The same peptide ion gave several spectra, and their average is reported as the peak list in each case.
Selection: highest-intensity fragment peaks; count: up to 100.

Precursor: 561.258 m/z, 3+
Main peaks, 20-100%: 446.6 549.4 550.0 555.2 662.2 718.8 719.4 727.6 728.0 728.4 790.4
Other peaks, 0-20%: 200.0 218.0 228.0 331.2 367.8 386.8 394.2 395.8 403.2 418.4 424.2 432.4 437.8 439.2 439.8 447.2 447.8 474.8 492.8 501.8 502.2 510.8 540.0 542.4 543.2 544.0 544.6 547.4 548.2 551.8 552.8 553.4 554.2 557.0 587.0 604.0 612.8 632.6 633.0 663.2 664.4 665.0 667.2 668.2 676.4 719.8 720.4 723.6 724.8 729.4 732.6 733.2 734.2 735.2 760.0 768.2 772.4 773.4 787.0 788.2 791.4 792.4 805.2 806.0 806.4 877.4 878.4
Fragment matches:
218.0  y2
331.2  y3
662.2  y6
395.8  y7++
877.4  y8
439.2  y8++
474.8  y9++
612.8  y11++
727.6  y13++
228.0  b2
734.2  b6
805.2  b7
403.2  b7++
446.6  b8++
510.8  b9++
632.6  b11++
676.4  b12++
768.2  b14++
718.8  y13-H2O++
394.2  b7-H2O++
501.8  b9-H2O++
667.2  b12-H2O++
200.0  a2 or y2-H2O
555.2  precursor-H2O+++
663.2  y6 isotope
Top hit: NLTEEM[+15.9949]ASQDESIAK
Confidence in the match: 99%
Matched intensity: 41%
Backbone bonds with an ion: 10 of 14
Order not shown by the fragments: N1-L2, T3-E4, E5-M6, D10-E11

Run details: Biological source: Danio rerio. Fragmentation mode: CID. Fragment masses are of low resolution, good to about 0.5 m/z.